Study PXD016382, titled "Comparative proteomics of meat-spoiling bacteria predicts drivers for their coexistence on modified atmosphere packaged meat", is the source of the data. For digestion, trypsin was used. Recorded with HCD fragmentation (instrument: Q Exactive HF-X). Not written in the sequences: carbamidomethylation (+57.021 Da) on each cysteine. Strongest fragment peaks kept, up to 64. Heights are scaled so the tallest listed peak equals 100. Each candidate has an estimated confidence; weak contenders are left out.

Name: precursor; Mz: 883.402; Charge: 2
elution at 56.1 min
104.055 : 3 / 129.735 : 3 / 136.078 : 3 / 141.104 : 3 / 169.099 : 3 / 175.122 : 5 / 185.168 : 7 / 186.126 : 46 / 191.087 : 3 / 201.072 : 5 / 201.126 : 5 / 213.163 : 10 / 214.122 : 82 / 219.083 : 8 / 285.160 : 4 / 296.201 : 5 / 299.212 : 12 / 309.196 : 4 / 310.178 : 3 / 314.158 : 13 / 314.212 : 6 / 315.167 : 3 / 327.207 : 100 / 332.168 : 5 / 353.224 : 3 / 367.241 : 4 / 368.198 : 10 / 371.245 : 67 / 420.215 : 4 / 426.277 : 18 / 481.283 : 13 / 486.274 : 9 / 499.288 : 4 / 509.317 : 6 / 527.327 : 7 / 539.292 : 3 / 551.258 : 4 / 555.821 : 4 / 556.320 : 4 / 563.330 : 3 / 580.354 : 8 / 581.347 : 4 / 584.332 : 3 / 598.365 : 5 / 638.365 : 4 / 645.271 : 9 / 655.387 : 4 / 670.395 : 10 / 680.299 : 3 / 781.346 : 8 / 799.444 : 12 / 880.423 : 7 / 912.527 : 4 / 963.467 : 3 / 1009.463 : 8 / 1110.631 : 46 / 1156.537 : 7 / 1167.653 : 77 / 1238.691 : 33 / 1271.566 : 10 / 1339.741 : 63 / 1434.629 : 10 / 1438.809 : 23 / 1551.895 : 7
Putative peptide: MSIYDFEVTEMSGEK, high
PTMs: none; Molecular formula: C76H116N16O28S2; Theoretical neutral mass: 1764.7586 Da; Intensity explained: 12%; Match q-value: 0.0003; Order not fixed by the main ion series: M1-S2, S12-K15
Matched peaks:
104.06,immonium M
136.08,immonium Y
191.09,a2+
201.07,b2-H2O+
219.08,b2+
314.16,b3-H2O+
315.17,y3-H2O+
332.17,b3+
420.22,y4+
551.26,y5+
680.30,y6+
781.35,y7+
880.42,y8+
1009.46,y9+
1156.54,y10+
1271.57,y11+
1434.63,y12+
Further peaks fit a co-eluting peptide: NVLVTAGPTIEAIDPVR (2+, m/z 883.01): y1+ 175.12, b2+ 214.12, b3+ 327.21, y3+ 371.25, b4+ 426.28, y4+ 486.27, b5+ 527.33, b6+ 598.37, b7+ 655.39, y6+ 670.40, y7+ 799.44, y8+ 912.53, y10+ 1110.63, y11+ 1167.65, y12+ 1238.69, y13+ 1339.74, y14+ 1438.81, y15+ 1551.90